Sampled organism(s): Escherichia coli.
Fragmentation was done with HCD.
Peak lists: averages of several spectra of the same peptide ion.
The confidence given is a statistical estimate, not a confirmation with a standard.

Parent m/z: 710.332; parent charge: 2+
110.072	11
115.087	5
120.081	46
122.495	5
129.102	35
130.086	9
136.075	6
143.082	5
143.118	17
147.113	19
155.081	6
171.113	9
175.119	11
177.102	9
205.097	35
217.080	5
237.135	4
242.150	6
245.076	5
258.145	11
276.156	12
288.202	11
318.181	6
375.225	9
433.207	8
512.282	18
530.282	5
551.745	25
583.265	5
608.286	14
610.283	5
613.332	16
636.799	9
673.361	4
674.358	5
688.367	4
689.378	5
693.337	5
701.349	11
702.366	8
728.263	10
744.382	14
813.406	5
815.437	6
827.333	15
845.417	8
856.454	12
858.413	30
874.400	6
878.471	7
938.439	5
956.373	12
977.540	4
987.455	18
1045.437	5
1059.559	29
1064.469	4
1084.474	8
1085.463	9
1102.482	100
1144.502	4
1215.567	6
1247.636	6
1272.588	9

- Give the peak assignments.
  110.072 imm. H, 120.081 imm. F, 129.102 y1-H2O, 130.086 y1-NH3, 143.118 internal GI-CO, 147.113 y1, 171.113 internal GI, 177.102 a2, 205.097 b2, 217.080 internal N(deam)E-CO, 237.135 internal HV, 245.076 internal N(deam)E, 258.145 y2-H2O, 276.156 y2, 318.181 b3, 375.225 y3, 433.207 b4, 512.282 y4, 551.745 y9++, 608.286 y10++, 613.332 y5, 636.799 y11++, 858.413 y7, 987.455 y8, 1045.437 b9, 1084.474 y9-H2O, 1085.463 y9-NH3, 1102.482 y9, 1144.502 b10, 1215.567 y10, 1272.588 y11

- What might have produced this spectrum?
  FGIN(deam)ENMTHVEK (99%)

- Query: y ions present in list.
  y1, y2, y3, y4, y5, y7, y8, y9, y10 and y11.